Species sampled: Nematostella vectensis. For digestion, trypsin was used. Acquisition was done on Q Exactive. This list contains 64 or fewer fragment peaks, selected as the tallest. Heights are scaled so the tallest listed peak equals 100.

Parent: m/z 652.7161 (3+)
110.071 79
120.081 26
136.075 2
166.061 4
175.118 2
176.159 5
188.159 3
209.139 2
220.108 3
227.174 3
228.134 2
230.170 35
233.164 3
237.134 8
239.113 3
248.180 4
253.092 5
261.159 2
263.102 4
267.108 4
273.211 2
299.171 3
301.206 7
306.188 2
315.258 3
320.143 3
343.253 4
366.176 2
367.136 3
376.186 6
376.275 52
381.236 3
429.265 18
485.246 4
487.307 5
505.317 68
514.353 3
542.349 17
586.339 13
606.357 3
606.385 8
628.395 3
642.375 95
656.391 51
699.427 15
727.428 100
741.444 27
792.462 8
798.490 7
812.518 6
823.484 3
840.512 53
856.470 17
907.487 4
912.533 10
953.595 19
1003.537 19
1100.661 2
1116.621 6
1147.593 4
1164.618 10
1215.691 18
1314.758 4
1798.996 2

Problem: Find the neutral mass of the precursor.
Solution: (m/z − 1.00728) × 3 = 1955.126 Da.

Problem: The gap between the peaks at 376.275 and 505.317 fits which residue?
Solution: gap=129.042; residue=glutamate (E); residue mass=129.043

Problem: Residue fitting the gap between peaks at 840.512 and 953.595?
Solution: The two peaks differ by 113.083; this matches leucine or isoleucine (L/I), residue mass 113.084.

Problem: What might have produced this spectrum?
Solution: (+229.16)-AQLNALLFDVHEK(+229.16) (prob. 99%)

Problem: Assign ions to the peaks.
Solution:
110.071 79 imm H
120.081 26 imm F
136.075 2 ?
166.061 4 ?
175.118 2 ?
176.159 5 ?
188.159 3 ?
209.139 2 VH-CO internal
220.108 3 ?
227.174 3 LL internal
228.134 2 LN internal
230.170 35 whole tag
233.164 3 LF-CO internal
237.134 8 VH internal
239.113 3 HE-CO internal
248.180 4 ?
253.092 5 ?
261.159 2 LF internal
263.102 4 FD internal
267.108 4 HE internal
273.211 2 a1
299.171 3 LNA internal
301.206 7 b1
306.188 2 ?
315.258 3 ?
320.143 3 ?
343.253 4 ?
366.176 2 VHE internal
367.136 3 ?
376.186 6 LFD internal
376.275 52 y1
381.236 3 ?
429.265 18 b2
485.246 4 ?
487.307 5 y2-H2O
505.317 68 y2
514.353 3 a3
542.349 17 b3
586.339 13 ?
606.357 3 y8-H2O^2+
606.385 8 ?
628.395 3 a4
642.375 95 y3
656.391 51 b4
699.427 15 ?
727.428 100 b5
741.444 27 y4
792.462 8 ?
798.490 7 ?
812.518 6 a6
823.484 3 b6-NH3
840.512 53 b6
856.470 17 y5
907.487 4 ?
912.533 10 ?
953.595 19 b7
1003.537 19 y6
1100.661 2 b8
1116.621 6 y7
1147.593 4 ?
1164.618 10 ?
1215.691 18 b9
1314.758 4 b10
1798.996 2 ?

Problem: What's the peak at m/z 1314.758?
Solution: m/z 1314.758 is identified as b10, representing the first 10 residues (AQLNALLFDV), charge 1+.